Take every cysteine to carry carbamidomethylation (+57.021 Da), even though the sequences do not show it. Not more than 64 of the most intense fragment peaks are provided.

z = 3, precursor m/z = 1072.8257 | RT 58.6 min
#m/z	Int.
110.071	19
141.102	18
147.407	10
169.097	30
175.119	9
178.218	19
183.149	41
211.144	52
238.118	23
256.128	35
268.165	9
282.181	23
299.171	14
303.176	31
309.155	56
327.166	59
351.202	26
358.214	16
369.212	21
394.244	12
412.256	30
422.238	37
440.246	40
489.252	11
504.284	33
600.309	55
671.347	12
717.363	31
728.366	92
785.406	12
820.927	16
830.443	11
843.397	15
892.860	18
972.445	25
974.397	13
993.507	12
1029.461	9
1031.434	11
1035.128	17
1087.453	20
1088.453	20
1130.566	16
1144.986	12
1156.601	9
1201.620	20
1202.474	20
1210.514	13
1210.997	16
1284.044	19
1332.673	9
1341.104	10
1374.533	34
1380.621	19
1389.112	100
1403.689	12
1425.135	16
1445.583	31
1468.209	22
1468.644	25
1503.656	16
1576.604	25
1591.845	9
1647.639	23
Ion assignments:
m/z 175.119: y1
m/z 303.176: y2
m/z 600.309: y5
m/z 671.347: y6
m/z 728.366: y7
m/z 843.397: y8
m/z 972.445: y9
m/z 1087.453: y10
m/z 1202.474: y11
m/z 1374.533: y13
m/z 1445.583: y14
m/z 1576.604: y15
m/z 1647.639: y16
m/z 892.860: y17^2
m/z 974.397: y18^2
m/z 1088.453: y20^2
m/z 1144.986: y21^2
m/z 1210.514: y22^2
m/z 1284.044: y23^2
m/z 1389.112: y25^2
m/z 1503.656: y28^2
m/z 1035.128: y29^3
m/z 211.144: b2
m/z 282.181: b3
m/z 369.212: b4
m/z 440.246: b5
m/z 1156.601: b11
m/z 785.406: b14^2
m/z 820.927: b15^2
m/z 327.166: y6-18^2
m/z 1380.621: y25-17^2
m/z 351.202: b4-18
m/z 422.238: b5-18
m/z 183.149: a2
m/z 412.256: a5
m/z 141.102: int PA-28
m/z 169.097: int PA
m/z 238.118: int PAS-18
m/z 256.128: int PAS
m/z 358.214: int PLF
m/z 489.252: int PLFM
m/z 717.363: int PLFMLD
m/z 110.071: imm H
m/z 1210.997: y22^2 M+1
Proposed peptide: LPASAPLFMLDLYHAMAGDDDEDGAPAEQR
Est. probability: 99%
Molecular formula: C139H210N36O48S2
Calculated mass: 3215.4540 Da
Mass error: +0.4 ppm
Intensity explained: 78%
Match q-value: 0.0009
Neutral mass: 3215.455 Da
Stretches of unproven order: P6-L7, G18-D19, P26-E28

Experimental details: Synthetic tryptic peptides representing human proteins were made in pools of about 1,000 peptides and measured by LC-MS/MS. Runs differ by peptide pool and by fragmentation method (HCD, CID, ETD, EThCD), to build a spectral library for deep-learning spectrum prediction. Sample conditions: run type: standard; material: synthetic tryptic peptide pool. For these measurements the instrument was Orbitrap Fusion ETD and fragmentation was done by HCD. Sample: chemically synthesised peptides.